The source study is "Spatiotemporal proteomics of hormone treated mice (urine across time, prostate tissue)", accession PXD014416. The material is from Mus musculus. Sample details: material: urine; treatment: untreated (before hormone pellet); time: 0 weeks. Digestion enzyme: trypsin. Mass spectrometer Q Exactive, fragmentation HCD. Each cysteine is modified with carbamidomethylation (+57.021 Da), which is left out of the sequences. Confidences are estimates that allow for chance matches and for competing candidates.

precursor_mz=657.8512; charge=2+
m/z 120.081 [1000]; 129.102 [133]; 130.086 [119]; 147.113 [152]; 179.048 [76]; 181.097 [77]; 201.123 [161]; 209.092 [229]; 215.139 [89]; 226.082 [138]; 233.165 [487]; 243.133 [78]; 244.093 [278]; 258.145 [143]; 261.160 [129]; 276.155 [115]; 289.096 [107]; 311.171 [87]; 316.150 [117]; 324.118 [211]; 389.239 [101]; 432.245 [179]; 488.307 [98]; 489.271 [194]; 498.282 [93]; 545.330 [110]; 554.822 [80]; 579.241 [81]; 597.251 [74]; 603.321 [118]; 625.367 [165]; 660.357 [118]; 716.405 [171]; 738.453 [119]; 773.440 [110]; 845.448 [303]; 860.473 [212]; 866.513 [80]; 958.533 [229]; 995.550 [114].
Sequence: not identified
Precursor neutral mass: 1313.688 Da